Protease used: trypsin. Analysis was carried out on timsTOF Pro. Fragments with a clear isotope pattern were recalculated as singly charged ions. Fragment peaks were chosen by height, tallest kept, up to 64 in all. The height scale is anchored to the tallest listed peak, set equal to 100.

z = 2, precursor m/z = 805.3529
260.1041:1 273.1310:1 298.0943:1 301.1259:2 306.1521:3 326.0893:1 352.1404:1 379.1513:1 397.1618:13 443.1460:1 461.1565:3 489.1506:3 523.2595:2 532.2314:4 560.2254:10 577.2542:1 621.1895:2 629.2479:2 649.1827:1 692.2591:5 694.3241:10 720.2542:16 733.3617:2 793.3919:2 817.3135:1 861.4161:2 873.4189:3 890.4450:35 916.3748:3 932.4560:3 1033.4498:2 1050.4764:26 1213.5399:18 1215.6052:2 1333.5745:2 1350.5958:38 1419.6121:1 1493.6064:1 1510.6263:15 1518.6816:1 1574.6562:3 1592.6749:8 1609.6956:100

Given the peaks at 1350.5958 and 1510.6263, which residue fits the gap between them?
Observed difference: 160.0305. Matching residue: cysteine (C) with carbamidomethylation. Residue mass: 160.0306.

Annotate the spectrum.
523.2595  y4
694.3241  y6 +GN
793.3919  y7 +V
890.4450  y8 +P
1050.4764  y9 +C[Carbamidomethyl]
1213.5399  y10 +Y
1350.5958  y11 +H
1510.6263  y12 +C[Carbamidomethyl]
260.1041  b2 +VC[Carbamidomethyl]
397.1618  b3 +H
560.2254  b4 +Y
720.2542  b5 +C[Carbamidomethyl]
817.3135  b6 +P
916.3748  b7 +V
873.4189  y8-NH3
1033.4498  y9-NH3
1333.5745  y11-NH3
1493.6064  y12-NH3
379.1513  b3-H2O
532.2314  a4
692.2591  a5
1609.6956  prec
273.1310  internal-HY-CO
298.0943  internal-C[Carbamidomethyl]H
301.1259  internal-HY
461.1565  internal-C[Carbamidomethyl]HY
621.1895  internal-C[Carbamidomethyl]HYC[Carbamidomethyl]

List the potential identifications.
  VC[Carbamidomethyl]HYC[Carbamidomethyl]PVGNYQGR (confidence 99%)